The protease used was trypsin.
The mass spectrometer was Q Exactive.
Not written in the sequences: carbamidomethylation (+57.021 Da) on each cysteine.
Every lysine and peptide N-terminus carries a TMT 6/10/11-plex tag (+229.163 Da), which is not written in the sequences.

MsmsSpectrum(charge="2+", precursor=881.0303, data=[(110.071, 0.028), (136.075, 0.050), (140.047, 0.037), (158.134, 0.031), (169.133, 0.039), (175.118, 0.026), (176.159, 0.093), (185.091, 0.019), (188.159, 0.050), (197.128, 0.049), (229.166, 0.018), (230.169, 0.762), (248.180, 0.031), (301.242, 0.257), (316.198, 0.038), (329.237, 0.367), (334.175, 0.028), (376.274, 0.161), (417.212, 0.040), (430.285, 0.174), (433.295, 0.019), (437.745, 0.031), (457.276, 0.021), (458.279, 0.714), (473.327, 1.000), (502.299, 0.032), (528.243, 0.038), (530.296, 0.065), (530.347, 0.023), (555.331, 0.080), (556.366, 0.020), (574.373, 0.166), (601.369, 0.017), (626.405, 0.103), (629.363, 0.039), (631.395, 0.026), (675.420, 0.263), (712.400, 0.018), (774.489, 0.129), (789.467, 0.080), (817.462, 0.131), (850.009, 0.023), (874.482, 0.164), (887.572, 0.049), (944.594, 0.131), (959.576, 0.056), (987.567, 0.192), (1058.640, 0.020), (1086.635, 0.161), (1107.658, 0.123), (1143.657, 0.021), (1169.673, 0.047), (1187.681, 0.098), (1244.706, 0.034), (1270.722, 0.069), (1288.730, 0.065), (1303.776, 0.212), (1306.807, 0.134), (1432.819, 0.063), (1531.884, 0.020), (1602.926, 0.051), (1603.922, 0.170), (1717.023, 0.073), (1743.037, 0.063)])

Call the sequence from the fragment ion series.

The uncharged mass of the precursor at m/z 881.0303 (2+) is 1760.046 Da.

y ladder as read from the C-terminus, with water plus a proton (19.018) as the base:
y1 376.274: +357.256 = K(+229.16)
y2 473.327: +97.053 = P
y3 574.373: +101.046 = T
y4 675.420: +101.047 = T
y5 774.489: +99.069 = V
y6 887.572: +113.083 = L/I
y7 944.594: +57.022 = G
y8 1107.658: +163.064 = Y
y10 1303.776: +196.118 = a gap that may be P + V (this step gives no order)
y11 1432.819: +129.043 = E
What is left from the last y ion to MH+: 328.23 = V with the terminal +229.16

b ladder (N-terminus first), start = proton (1.007):
b1 329.237: +328.230 = V with the terminal +229.16
b2 458.279: +129.042 = E
b3 555.331: +97.052 = P
b5 817.462: +262.131 = a gap that may be V + Y (this step gives no order)
b6 874.482: +57.020 = G
b7 987.567: +113.085 = L/I
b8 1086.635: +99.068 = V
b9 1187.681: +101.046 = T
b10 1288.730: +101.049 = T
MH+ less water exceeds the last b ion by 454.31, corresponding to a gap that may be K(+229.16) + P (this step gives no order)

Between the cleavages of b 555.331 and y 1107.658, by the precursor mass: 99.07 = V

The spectrum matches VEPVYGLVTTPK, whose calculated mass is 1760.049 Da. Caveat: nothing in these steps tells L from I.

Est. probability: 99%
Matched peaks:
- 136.075: imm(Y)
- 169.133: internal PV-CO
- 197.128: internal PV
- 230.169: whole tag
- 301.242: a1+
- 329.237: b1+
- 334.175: internal YGL
- 376.274: y1+
- 417.212: internal PVYG
- 430.285: a2+
- 458.279: b2+
- 473.327: y2+
- 530.296: internal PVYGL
- 555.331: b3+
- 556.366: y3-H2O+
- 574.373: y3+
- 629.363: internal PVYGLV
- 675.420: y4+
- 774.489: y5+
- 789.467: a5+
- 817.462: b5+
- 874.482: b6+
- 887.572: y6+
- 944.594: y7+
- 959.576: a7+
- 987.567: b7+
- 1058.640: a8+
- 1086.635: b8+
- 1107.658: y8+
- 1169.673: b9-H2O+
- 1187.681: b9+
- 1270.722: b10-H2O+
- 1288.730: b10+
- 1303.776: y10+
- 1432.819: y11+